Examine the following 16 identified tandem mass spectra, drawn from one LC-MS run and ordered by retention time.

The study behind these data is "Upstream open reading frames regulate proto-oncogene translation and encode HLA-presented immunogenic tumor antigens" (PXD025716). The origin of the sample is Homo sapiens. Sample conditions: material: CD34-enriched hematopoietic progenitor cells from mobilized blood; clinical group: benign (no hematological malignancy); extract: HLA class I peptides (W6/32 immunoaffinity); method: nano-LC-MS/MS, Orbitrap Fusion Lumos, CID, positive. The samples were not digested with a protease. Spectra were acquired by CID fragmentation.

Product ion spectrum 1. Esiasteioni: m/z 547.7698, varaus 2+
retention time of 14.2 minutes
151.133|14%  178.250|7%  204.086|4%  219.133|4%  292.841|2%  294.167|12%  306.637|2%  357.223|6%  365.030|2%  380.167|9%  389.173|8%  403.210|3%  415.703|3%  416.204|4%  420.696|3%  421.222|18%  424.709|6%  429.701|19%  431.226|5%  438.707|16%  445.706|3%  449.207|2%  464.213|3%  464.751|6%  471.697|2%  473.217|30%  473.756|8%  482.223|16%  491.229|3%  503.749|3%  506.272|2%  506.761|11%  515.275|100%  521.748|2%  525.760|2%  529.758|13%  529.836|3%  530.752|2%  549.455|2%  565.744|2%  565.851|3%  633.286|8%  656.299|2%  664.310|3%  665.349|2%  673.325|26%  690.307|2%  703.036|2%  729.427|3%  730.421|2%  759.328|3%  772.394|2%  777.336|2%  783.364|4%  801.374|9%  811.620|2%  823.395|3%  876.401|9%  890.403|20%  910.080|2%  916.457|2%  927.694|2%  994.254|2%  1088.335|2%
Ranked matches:
1) RHHSDGSVSL, 0.99
PTMs: none
Elemental formula: C44H71N17O16
Intensity explained: 33%
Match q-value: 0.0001
Measured neutral mass: 1093.525 Da
Ion assignments:
219.13	y2
294.17	b2
380.17	b7-H2O++
389.17	b7++
429.70	b8-H2O++
431.23	b3
438.71	b8++
473.22	b9-H2O++
482.22	b9++
633.29	b5
664.31	y7
690.31	b6
759.33	b7-H2O
777.34	b7
783.36	y8-H2O
801.37	y8
876.40	b8

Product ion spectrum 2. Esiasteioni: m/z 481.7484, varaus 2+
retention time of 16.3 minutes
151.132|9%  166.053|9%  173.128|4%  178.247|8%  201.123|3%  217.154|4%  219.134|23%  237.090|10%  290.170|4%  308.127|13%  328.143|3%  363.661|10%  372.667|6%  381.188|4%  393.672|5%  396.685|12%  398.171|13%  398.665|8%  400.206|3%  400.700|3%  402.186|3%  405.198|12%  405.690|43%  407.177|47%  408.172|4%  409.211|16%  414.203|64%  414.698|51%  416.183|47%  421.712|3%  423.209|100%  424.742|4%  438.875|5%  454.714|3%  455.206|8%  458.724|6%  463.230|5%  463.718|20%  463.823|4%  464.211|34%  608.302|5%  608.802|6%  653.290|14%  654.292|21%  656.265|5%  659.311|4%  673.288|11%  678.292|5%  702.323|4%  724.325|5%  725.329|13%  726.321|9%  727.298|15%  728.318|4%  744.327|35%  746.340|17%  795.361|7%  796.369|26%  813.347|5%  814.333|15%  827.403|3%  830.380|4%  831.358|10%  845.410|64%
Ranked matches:
1) TRATNDSVV, 0.90
PTMs: none
Elemental formula: C38H67N13O16
Intensity explained: 33%
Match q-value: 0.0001
Measured neutral mass: 961.482 Da
Ion assignments:
217.15	y2
414.20	b8-H2O++
414.70	b8-NH3++
423.21	b8++
659.31	b6
746.34	b7
827.40	b8-H2O
845.41	b8
Likely interfering peptide: THEDAVAAM(+15.99) (2+, m/z 480.71): y1 166.05, y2 237.09, y3 308.13, b6 653.29, b7 724.33, b8 795.36

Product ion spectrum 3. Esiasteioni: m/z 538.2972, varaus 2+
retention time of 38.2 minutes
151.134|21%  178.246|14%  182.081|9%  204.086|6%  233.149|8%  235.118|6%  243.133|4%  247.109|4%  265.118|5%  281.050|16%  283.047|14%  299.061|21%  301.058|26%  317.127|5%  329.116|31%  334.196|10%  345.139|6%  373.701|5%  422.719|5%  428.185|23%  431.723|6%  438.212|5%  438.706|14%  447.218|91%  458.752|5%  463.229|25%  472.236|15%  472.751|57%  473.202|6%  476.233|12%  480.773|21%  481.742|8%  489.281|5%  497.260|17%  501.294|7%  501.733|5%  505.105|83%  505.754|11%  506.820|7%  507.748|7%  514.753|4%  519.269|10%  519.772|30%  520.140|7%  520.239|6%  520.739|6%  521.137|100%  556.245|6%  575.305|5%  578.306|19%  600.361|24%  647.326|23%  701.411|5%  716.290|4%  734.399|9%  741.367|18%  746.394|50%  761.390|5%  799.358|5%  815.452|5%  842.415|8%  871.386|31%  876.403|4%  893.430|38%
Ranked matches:
1) HHLLVTNEL, 0.90
PTMs: none
Elemental formula: C48H78N14O14
Intensity explained: 11%
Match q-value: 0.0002
Measured neutral mass: 1074.580 Da
Ion assignments:
243.13	y2-H2O
472.75	b8++
476.23	y4
501.29	b4
575.31	y5
600.36	b5
701.41	b6
815.45	b7
Likely interfering peptide: HPNGLQVM(+15.99)Y (2+, m/z 537.75): y1 182.08, b2 235.12, y2 329.12, y3 428.19, b5 519.27, y4 556.25, b6 647.33, b7 746.39, b8 893.43

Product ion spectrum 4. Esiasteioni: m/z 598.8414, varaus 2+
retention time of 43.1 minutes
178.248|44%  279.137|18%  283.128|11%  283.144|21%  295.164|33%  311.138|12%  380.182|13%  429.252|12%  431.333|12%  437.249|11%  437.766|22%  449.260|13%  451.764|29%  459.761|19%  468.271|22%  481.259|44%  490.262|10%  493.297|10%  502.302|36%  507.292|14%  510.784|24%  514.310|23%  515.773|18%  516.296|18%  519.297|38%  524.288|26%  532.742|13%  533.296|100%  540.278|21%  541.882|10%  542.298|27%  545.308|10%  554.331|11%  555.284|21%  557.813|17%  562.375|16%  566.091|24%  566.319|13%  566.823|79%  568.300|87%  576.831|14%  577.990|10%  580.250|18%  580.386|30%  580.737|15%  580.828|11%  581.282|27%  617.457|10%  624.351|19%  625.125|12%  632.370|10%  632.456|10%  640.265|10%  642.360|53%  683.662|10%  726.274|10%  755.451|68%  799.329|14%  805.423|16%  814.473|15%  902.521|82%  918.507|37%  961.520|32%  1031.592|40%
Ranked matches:
1) TRQKQLFYL, 0.99
PTMs: none
Elemental formula: C56H89N15O14
Intensity explained: 24%
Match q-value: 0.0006
Measured neutral mass: 1195.668 Da
Ion assignments:
295.16	y2
451.76	b7++
514.31	b4
524.29	b8-H2O++
533.30	b8++
624.35	b5-H2O
755.45	b6
902.52	b7

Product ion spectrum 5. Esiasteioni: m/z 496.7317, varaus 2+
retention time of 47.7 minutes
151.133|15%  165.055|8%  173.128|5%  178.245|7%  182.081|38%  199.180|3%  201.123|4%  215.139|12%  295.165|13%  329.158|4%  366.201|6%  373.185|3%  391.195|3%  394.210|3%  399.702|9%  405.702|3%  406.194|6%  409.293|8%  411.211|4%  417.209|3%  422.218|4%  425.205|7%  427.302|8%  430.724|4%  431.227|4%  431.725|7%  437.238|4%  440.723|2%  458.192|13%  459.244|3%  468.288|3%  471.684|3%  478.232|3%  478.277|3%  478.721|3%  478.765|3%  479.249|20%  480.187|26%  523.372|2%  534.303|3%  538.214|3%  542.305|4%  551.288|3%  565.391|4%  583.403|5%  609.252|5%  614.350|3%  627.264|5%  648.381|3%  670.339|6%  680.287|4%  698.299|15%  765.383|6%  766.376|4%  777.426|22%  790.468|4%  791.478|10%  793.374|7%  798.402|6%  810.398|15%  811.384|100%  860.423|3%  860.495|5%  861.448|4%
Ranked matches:
1) EPEEAAALY, 0.99
PTMs: none
Elemental formula: C44H65N9O17
Intensity explained: 38%
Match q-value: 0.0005
Measured neutral mass: 991.449 Da
Ion assignments:
182.08	y1
295.17	y2
366.20	y3
437.24	y4
538.21	b5-H2O
609.25	b6-H2O
627.26	b6
680.29	b7-H2O
698.30	b7
793.37	b8-H2O
811.38	b8

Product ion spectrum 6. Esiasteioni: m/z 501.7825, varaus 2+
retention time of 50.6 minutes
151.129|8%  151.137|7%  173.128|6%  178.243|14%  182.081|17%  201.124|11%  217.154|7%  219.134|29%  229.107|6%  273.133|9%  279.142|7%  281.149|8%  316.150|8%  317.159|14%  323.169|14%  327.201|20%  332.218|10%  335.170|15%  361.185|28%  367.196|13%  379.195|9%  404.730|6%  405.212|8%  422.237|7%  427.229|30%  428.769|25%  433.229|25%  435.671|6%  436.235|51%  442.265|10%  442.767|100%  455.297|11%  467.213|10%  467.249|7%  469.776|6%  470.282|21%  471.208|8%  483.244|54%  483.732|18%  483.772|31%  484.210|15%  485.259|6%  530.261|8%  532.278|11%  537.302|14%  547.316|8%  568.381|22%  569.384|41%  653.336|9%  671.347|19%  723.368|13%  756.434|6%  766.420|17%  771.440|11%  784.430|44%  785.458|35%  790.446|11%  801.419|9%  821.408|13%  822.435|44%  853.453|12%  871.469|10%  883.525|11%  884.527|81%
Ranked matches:
1) ERSGLQLSL, 0.90
PTMs: none
Elemental formula: C42H75N13O15
Intensity explained: 22%
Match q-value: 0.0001
Measured neutral mass: 1001.550 Da
Ion assignments:
201.12	y2-H2O
219.13	y2
332.22	y3
427.23	b8-H2O++
436.24	b8++
442.27	y4-H2O
653.34	b6-H2O
671.35	b6
756.43	a7
766.42	b7-H2O
784.43	b7
853.45	b8-H2O
871.47	b8

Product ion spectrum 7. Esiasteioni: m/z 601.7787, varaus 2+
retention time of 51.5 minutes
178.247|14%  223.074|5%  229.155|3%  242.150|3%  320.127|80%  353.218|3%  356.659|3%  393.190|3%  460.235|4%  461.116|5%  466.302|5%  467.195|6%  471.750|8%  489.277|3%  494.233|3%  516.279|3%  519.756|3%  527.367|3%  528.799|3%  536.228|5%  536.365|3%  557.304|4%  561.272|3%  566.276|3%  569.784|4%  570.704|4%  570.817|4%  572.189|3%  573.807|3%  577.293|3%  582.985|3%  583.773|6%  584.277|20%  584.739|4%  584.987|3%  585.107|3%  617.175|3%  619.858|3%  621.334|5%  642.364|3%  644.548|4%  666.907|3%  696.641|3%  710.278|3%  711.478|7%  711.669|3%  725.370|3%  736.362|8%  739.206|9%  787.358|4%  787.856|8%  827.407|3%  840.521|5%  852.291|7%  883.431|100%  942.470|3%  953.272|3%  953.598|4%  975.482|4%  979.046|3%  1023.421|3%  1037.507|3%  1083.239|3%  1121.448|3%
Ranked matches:
1) HLIEQDFPGM(+15.99), 0.99
PTMs: oxidation on M10
Elemental formula: C53H79N13O17S
Intensity explained: 47%
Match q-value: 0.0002
Measured neutral mass: 1201.543 Da
Ion assignments:
223.07	y2
320.13	y3
467.20	y4
621.33	b5
710.28	y6
736.36	b6
883.43	b7
1037.51	b9

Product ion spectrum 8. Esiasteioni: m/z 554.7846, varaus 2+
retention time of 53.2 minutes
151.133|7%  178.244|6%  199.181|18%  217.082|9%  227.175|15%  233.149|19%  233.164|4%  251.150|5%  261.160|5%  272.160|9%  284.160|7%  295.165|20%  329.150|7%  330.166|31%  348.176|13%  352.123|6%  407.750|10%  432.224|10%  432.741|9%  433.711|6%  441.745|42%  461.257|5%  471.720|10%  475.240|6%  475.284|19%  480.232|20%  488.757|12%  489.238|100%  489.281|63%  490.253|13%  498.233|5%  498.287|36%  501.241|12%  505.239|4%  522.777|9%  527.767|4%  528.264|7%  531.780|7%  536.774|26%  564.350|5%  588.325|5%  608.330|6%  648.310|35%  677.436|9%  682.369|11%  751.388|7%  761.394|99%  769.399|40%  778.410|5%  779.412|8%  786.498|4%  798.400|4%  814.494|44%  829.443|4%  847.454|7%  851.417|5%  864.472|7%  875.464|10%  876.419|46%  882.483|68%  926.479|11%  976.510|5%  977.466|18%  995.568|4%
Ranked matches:
1) TRDQFLDTL, 0.99
PTMs: none
Elemental formula: C48H77N13O17
Intensity explained: 38%
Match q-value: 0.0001
Measured neutral mass: 1107.555 Da
Ion assignments:
233.15	y2
330.17	y3-H2O
348.18	y3
461.26	y4
480.23	b8-H2O++
489.24	b8++
501.24	b4
608.33	y5
648.31	b5
761.39	b6
851.42	y7
876.42	b7
977.47	b8
Likely interfering peptide: ILLSHLHYL (2+, m/z 554.83): b2 227.18, y2 295.17, y3 432.22, b5 564.35, b6 677.44, y5 682.37, y6 769.40, b7 814.49, y7 882.48, y8 995.57

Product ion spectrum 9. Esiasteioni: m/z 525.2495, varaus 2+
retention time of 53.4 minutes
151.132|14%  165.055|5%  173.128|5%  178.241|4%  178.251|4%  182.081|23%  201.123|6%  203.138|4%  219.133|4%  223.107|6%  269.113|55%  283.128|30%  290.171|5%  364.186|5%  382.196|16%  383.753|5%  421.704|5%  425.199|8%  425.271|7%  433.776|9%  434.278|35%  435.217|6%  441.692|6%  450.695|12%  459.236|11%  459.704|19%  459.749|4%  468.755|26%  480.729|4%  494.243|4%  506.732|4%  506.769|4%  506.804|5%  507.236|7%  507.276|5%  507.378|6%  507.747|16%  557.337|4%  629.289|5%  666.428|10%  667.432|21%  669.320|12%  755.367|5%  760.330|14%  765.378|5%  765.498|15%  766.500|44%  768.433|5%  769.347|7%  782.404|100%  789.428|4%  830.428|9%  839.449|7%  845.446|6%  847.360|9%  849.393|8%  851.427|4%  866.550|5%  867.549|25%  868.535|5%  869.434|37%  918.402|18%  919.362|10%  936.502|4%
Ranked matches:
1) ERDDLMSAL, 0.90
PTMs: none
Elemental formula: C42H72N12O17S
Intensity explained: 11%
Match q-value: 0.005
Measured neutral mass: 1048.484 Da
Ion assignments:
203.14	y2
290.17	y3
450.70	b8-H2O++
459.70	b8++
629.29	b5
760.33	b6
847.36	b7
918.40	b8
Likely interfering peptide: QPSENLISY (2+, m/z 525.76): y1 182.08, y2 269.11, y3 382.20, b6 669.32, b7 782.40, b8 869.43

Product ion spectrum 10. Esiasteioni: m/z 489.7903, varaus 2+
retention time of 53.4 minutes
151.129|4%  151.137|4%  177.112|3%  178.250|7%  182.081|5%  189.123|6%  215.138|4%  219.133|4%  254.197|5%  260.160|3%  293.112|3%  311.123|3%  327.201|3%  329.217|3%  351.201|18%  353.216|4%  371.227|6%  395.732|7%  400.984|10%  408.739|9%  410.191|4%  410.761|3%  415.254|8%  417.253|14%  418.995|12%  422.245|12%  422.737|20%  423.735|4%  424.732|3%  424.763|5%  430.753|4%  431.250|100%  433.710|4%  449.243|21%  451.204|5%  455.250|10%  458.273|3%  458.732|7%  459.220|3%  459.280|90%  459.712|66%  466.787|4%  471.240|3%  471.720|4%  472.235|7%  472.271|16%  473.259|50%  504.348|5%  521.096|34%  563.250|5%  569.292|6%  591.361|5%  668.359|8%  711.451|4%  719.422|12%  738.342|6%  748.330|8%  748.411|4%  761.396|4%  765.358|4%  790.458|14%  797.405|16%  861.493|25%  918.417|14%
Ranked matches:
1) GLLHGLQAAV, 0.90
PTMs: none
Elemental formula: C44H75N13O12
Intensity explained: 26%
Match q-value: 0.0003
Measured neutral mass: 977.566 Da
Ion assignments:
189.12	y2
260.16	y3
395.73	b8++
422.25	b9-H2O++
422.74	b9-NH3++
431.25	b9++
591.36	b6
719.42	b7
790.46	b8
861.49	b9

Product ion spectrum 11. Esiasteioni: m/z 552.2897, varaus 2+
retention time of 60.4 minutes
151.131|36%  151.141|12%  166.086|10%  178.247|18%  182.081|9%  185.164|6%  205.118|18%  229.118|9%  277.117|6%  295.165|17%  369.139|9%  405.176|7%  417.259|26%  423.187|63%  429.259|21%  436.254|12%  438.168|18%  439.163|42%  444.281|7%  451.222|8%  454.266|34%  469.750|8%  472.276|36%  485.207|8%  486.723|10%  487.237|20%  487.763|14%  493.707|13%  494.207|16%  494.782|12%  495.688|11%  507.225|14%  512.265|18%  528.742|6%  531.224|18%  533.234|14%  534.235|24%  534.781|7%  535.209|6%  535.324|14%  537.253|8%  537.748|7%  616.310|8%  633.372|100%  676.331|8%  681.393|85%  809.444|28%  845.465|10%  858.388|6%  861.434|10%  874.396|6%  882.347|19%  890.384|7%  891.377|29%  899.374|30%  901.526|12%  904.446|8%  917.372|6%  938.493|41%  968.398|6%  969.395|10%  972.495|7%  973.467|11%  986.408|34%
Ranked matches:
1) LPQTLQQEF, 0.90
PTMs: none
Elemental formula: C50H78N12O16
Intensity explained: 24%
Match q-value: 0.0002
Measured neutral mass: 1102.565 Da
Ion assignments:
166.09	y1
277.12	y2-H2O
405.18	y3-H2O
423.19	y3
533.23	y4-H2O
535.32	b5-H2O
681.39	b6
809.44	b7
938.49	b8
973.47	y8-NH3

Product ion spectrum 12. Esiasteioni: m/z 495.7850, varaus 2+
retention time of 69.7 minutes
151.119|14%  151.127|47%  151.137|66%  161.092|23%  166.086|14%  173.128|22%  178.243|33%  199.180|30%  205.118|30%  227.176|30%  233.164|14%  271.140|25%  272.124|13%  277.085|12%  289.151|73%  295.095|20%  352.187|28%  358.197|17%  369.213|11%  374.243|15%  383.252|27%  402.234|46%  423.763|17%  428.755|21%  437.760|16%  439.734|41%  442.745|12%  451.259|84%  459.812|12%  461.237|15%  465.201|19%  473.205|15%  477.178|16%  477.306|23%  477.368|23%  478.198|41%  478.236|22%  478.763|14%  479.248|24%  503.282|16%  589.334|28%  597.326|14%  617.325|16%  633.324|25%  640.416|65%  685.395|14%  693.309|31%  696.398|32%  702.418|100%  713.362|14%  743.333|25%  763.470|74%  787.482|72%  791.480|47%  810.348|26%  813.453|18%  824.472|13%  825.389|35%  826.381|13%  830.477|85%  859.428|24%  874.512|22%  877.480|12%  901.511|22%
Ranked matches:
1) LLFNTIQAA, 0.99
PTMs: none
Elemental formula: C46H75N11O13
Intensity explained: 30%
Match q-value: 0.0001
Measured neutral mass: 989.555 Da
Ion assignments:
161.09	y2
199.18	a2
227.18	b2
271.14	y3-H2O
272.12	y3-NH3
289.15	y3
374.24	b3
402.23	y4
503.28	y5
589.33	b5
617.33	y6
685.40	b6-NH3
702.42	b6
813.45	b7-NH3
830.48	b7
877.48	y8
901.51	b8

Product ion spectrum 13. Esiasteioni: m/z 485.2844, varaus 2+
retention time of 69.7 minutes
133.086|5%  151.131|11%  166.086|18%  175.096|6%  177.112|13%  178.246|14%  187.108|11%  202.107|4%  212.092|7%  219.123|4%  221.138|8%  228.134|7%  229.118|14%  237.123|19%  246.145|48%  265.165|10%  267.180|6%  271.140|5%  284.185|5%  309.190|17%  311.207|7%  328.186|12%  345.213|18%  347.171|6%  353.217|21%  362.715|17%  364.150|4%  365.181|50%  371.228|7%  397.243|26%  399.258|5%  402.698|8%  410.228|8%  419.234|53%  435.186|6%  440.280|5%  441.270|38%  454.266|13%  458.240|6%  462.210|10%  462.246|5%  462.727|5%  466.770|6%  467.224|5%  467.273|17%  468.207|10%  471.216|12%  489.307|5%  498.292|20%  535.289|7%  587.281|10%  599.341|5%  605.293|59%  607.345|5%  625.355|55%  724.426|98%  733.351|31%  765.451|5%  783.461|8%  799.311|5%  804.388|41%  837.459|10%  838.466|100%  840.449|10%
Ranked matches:
1) IPVDTVVNL, 0.85
PTMs: none
Elemental formula: C44H76N10O14
Intensity explained: 33%
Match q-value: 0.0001
Measured neutral mass: 968.554 Da
Ion assignments:
228.13	y2-H2O
229.12	y2-NH3
246.15	y2
328.19	y3-NH3
345.21	y3
607.35	b6-H2O
625.36	b6
724.43	b7
838.47	b8
Likely interfering peptide: TFDAGLQAF (2+, m/z 485.24): y1 166.09, y2 237.12, b3 364.15, y3 365.18, b4 435.19, y5 535.29, b6 605.29, b7 733.35, b8 804.39

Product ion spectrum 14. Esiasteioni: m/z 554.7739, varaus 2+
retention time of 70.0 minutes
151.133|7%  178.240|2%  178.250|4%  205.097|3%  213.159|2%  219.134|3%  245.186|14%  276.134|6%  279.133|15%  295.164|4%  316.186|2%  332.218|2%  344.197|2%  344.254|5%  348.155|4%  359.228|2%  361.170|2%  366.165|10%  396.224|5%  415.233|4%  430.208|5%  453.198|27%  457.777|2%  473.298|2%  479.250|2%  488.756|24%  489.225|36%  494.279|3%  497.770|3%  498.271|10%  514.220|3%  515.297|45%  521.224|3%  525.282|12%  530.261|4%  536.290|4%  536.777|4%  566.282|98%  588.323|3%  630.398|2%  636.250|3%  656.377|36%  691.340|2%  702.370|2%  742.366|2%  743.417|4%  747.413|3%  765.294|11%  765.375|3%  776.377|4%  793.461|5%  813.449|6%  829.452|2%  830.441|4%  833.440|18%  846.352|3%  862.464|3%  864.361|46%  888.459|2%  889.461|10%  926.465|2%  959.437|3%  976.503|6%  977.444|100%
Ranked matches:
1) IYDEDEVLL, 0.99
PTMs: none
Elemental formula: C50H77N9O19
Intensity explained: 29%
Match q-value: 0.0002
Measured neutral mass: 1107.533 Da
Ion assignments:
245.19	y2
344.25	y3
473.30	y4
521.22	b4
588.32	y5
636.25	b5
765.29	b6
846.35	b7-H2O
864.36	b7
959.44	b8-H2O
977.44	b8

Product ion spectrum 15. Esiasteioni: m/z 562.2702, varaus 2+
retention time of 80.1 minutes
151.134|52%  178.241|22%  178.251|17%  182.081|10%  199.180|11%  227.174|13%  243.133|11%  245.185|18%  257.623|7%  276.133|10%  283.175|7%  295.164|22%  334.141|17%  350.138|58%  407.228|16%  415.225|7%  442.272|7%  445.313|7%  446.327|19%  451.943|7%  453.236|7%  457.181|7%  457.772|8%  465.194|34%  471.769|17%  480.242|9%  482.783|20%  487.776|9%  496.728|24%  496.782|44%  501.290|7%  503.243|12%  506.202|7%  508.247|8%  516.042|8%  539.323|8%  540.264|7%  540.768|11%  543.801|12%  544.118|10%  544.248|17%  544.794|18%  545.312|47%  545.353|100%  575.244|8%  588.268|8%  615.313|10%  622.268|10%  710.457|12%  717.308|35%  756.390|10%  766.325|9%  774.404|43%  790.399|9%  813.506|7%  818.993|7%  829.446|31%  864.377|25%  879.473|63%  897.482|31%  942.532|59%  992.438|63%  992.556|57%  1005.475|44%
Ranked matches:
1) IIMDDEFQL, 0.90
PTMs: none
Elemental formula: C50H78N10O17S
Intensity explained: 14%
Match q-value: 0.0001
Measured neutral mass: 1122.526 Da
Ion assignments:
199.18	a2
227.17	b2
243.13	y2-NH3
407.23	y3
588.27	b5
717.31	b6
766.33	y6
864.38	b7
992.44	b8

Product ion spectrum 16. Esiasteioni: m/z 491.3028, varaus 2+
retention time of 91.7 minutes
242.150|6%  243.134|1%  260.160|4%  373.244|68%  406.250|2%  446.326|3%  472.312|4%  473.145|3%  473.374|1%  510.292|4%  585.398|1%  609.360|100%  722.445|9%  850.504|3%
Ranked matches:
1) GLPELVIQL, 0.99
PTMs: none
Elemental formula: C46H80N10O13
Intensity explained: 96%
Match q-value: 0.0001
Measured neutral mass: 980.591 Da
Ion assignments:
242.15	y2-H2O
243.13	y2-NH3
260.16	y2
373.24	y3
472.31	y4
510.29	b5
585.40	y5
609.36	b6
722.45	b7
850.50	b8